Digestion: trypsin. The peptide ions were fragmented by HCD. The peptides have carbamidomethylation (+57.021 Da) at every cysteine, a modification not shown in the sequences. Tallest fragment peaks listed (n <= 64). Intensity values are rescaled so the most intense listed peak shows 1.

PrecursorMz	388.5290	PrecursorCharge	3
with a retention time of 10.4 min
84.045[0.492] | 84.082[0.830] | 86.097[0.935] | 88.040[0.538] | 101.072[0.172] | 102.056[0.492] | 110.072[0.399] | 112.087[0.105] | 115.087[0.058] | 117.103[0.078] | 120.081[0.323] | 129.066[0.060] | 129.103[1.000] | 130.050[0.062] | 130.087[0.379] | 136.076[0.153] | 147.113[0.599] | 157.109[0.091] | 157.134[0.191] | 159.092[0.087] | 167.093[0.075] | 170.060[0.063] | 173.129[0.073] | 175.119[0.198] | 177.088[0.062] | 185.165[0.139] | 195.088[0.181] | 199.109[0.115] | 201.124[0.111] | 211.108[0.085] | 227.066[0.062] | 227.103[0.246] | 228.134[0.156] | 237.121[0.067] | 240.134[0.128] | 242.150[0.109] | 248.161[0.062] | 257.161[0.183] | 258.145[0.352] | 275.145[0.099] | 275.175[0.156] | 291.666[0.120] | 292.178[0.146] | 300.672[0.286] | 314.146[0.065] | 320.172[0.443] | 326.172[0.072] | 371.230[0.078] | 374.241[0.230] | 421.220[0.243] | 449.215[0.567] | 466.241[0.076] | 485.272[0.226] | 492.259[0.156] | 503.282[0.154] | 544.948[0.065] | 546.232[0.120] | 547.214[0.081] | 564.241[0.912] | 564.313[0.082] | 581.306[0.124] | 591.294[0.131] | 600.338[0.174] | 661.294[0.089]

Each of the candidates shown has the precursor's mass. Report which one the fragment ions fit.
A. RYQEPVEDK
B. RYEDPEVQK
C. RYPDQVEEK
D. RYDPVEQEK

It is B, RYEDPEVQK. b and y ions with a match: 2 for A, 10 for B, 2 for C and 2 for D.

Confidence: secure
Identified fragments: 84.045 = immonium E-H2O; 84.082 = immonium K-NH3; 88.040 = immonium D; 101.072 = immonium Q; 102.056 = immonium E; 112.087 = immonium R-NH3; 129.103 = y(1)-H2O; 130.087 = y(1)-NH3; 136.076 = immonium Y; 147.113 = y(1); 257.161 = y(2)-H2O; 258.145 = y(2)-NH3; 275.175 = y(2); 291.666 = y(5)-H2O++; 292.178 = a(2); 300.672 = y(5)++; 320.172 = b(2); 326.172 = internal PEV; 374.241 = y(3); 421.220 = a(3); 449.215 = b(3); 485.272 = y(4)-H2O; 503.282 = y(4); 546.232 = b(4)-H2O; 547.214 = b(4)-NH3; 564.241 = b(4); 600.338 = y(5); 661.294 = b(5)